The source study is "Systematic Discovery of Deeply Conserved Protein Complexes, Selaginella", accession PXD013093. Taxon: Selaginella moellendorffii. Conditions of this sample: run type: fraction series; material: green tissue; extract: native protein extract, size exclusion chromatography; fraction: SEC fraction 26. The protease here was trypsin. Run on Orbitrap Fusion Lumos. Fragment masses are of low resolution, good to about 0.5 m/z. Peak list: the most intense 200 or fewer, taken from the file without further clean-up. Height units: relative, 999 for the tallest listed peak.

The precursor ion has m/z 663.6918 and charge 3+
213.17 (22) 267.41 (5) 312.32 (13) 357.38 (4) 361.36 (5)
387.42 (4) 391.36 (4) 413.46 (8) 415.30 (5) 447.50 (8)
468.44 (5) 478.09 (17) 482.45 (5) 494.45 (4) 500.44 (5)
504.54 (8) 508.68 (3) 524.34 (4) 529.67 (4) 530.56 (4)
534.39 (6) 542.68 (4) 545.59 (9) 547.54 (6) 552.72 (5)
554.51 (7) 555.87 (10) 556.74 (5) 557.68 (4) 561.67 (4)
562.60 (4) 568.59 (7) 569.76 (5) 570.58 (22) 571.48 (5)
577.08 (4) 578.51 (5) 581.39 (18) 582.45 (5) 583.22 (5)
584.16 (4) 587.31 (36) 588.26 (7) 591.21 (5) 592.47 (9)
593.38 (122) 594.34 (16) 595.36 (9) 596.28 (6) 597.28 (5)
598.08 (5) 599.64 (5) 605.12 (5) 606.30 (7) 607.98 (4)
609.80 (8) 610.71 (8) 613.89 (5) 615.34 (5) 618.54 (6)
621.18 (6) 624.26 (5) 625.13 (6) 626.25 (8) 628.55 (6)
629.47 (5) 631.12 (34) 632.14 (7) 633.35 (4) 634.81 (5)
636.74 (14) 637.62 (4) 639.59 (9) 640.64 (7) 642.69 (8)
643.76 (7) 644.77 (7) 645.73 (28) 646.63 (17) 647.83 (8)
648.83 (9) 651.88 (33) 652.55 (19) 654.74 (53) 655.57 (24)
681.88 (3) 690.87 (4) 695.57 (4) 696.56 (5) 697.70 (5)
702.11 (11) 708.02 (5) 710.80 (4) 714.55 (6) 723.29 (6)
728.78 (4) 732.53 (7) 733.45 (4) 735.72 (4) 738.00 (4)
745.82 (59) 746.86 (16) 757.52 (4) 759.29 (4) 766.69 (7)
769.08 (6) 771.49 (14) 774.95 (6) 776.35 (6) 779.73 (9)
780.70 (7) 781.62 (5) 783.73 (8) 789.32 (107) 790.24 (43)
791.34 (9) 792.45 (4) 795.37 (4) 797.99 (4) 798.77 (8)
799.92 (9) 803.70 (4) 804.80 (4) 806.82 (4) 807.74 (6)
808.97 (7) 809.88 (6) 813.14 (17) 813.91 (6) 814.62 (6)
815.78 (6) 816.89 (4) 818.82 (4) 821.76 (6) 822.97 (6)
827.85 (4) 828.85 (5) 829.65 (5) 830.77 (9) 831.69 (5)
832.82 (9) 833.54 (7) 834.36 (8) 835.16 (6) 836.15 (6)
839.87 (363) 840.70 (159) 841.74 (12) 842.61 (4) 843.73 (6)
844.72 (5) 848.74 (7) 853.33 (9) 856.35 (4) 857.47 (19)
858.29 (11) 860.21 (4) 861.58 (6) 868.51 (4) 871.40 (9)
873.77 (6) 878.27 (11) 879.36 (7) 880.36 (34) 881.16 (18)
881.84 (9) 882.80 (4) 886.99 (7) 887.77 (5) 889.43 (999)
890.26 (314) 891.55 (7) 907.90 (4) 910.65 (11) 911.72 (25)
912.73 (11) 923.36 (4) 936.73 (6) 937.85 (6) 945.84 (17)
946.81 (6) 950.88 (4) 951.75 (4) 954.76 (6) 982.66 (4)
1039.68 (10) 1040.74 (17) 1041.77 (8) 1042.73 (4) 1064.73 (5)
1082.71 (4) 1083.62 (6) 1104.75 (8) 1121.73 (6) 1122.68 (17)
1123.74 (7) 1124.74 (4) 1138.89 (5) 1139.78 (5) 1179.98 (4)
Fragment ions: 745.82 (y13++) | 789.32 (y14++) | 839.87 (y15++) | 889.43 (y16++) | 213.17 (b2) | 587.31 (b6) | 588.26 (b6 isotope)
Best hit: VIVTSSM[+15.9949]AAVLFDPNRPR, probability 90%
Precursor mass error: +1.1 ppm | Cleavages seen: 5 of 17 | Protein: 3-beta hydroxysteroid dehydrogenase/isomerase domain-containing protein (SELMODRAFT_227661, D8R4V2) | Position in protein: 116-133